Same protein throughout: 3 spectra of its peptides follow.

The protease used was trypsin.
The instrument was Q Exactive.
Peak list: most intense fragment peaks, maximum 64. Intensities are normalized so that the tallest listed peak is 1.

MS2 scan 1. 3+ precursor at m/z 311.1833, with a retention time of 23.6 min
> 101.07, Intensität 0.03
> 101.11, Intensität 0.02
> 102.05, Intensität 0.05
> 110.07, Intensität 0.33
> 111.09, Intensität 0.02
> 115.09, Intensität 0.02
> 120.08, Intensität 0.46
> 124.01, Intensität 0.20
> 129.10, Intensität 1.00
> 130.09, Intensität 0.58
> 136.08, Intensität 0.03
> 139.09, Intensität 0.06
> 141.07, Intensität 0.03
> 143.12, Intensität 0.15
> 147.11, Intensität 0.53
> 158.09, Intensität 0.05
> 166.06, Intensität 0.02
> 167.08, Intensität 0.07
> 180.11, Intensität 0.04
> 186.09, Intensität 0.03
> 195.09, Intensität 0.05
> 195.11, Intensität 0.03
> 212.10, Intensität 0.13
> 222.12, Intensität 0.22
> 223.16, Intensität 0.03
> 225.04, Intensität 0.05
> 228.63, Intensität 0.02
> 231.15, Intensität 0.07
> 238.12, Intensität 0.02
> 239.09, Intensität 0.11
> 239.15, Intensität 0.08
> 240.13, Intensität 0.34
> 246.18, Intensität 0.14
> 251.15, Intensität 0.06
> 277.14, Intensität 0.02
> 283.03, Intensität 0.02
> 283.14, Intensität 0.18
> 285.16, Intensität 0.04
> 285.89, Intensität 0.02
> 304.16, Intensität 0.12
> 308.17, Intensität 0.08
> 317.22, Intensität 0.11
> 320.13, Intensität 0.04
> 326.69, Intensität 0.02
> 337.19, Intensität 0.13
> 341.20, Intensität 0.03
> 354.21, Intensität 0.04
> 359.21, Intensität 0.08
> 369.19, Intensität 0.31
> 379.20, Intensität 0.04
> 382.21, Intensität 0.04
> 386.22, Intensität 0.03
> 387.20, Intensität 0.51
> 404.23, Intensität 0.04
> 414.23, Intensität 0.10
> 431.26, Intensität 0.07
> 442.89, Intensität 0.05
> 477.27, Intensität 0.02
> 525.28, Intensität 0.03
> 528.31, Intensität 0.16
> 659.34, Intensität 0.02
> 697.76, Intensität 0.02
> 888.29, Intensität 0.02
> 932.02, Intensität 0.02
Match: QKFPNAVK (0.99)
What each peak is:
y1+ 147.11
y2+ 246.18
y3+ 317.22
y4+ 431.26
y5+ 528.31
b3+ 404.23
y1-H2O+ 129.10
y1-NH3+ 130.09
y4-NH3+ 414.23
b2-H2O+ 239.15
b2-NH3+ 240.13
b2-H2O++ 120.08
b3-H2O+ 386.22
b3-NH3+ 387.20
a1+ 101.07
NA-CO internal 158.09
NA internal 186.09
PN internal 212.10
PNA internal 283.14
NAV internal 285.16
PNAV internal 382.21
imm K 101.11

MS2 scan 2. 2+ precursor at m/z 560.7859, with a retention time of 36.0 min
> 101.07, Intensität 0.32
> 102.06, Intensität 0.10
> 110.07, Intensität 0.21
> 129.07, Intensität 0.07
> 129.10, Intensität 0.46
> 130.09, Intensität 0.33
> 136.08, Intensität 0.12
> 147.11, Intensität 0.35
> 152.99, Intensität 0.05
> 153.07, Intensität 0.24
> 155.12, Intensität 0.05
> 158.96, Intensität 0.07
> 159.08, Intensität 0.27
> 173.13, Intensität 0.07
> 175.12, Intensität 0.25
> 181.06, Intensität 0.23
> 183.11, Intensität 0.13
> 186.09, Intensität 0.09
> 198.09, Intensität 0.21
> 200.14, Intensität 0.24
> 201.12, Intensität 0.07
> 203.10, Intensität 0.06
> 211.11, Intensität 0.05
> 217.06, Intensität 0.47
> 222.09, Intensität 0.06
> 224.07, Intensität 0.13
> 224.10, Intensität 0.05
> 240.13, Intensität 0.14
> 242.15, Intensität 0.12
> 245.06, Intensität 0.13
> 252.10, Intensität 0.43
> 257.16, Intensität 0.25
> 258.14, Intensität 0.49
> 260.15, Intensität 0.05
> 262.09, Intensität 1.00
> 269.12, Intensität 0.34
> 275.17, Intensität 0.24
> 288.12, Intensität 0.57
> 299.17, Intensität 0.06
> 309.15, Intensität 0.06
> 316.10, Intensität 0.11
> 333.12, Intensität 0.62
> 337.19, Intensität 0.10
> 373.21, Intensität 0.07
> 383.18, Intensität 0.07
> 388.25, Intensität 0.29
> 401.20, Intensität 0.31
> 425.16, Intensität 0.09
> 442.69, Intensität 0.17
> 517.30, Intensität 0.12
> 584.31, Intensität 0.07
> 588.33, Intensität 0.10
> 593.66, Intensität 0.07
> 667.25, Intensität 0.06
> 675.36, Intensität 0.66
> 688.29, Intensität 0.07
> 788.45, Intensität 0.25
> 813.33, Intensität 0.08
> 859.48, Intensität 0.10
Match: M(+15.99)NAISAELQK (0.99)
What each peak is:
y1+ 147.11
y2+ 275.17
y3+ 388.25
y4+ 517.30
y5+ 588.33
y6+ 675.36
y7+ 788.45
y8+ 859.48
b2+ 262.09
b3+ 333.12
y1-H2O+ 129.10
y1-NH3+ 130.09
y2-H2O+ 257.16
y2-NH3+ 258.14
b2-CH4SO+ 198.09
b2-NH3+ 245.06
b3-CH4SO+ 269.12
b3-NH3+ 316.10
SAE internal 288.12
NAI internal 299.17
ISAE internal 401.20
imm Q 101.07
imm E 102.06

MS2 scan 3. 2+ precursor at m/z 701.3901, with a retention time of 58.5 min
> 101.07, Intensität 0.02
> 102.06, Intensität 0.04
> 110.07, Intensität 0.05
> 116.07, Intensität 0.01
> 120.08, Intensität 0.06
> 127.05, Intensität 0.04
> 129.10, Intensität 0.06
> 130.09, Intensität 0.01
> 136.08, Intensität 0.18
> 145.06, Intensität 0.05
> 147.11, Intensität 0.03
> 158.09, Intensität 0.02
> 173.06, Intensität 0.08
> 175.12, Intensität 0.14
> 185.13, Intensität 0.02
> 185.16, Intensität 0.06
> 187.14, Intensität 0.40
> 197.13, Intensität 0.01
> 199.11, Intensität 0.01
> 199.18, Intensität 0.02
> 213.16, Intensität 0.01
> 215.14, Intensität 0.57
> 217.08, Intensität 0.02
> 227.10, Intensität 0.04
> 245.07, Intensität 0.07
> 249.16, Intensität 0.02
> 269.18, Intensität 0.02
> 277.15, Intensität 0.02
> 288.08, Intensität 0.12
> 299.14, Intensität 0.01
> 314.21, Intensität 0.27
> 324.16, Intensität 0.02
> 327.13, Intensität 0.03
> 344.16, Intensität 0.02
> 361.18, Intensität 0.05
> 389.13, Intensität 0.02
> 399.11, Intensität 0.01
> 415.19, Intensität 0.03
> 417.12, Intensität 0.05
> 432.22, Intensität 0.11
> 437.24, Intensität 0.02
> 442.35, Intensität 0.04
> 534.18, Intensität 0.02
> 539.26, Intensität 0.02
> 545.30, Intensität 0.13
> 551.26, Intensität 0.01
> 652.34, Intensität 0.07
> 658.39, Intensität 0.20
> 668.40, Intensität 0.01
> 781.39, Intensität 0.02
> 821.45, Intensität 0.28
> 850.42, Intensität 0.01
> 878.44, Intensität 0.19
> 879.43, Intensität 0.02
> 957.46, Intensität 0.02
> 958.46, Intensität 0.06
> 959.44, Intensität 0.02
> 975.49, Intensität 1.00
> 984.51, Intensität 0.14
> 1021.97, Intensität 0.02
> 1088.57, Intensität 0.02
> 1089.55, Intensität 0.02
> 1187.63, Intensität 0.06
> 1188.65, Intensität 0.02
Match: TIVIPPELGYGSR (0.99)
What each peak is:
y1+ 175.12
y5+ 539.26
y6+ 652.34
y7+ 781.39
y8+ 878.44
y9+ 975.49
y10+ 1088.57
y11+ 1187.63
b2+ 215.14
b3+ 314.21
y1-NH3+ 158.09
y9-NH3+ 958.46
b2-H2O+ 197.13
a2+ 187.14
GS-H2O internal 127.05
GS internal 145.06
IV-CO internal 185.16
PE-CO internal 199.11
IV internal 213.16
PE internal 227.10
PPE internal 324.16
IPPE internal 437.24
imm E 102.06
imm Y 136.08

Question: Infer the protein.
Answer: peptidylprolyl isomerase (HMPREF9195_00363, A0AA87TFK2, Treponema medium).

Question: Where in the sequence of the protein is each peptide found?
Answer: MNAISAELQK (38-47), QKFPNAVK (241-248), TIVIPPELGYGSR (322-334).

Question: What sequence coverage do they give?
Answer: The sequence coverage is 31 of 356 residues, equal to 9%.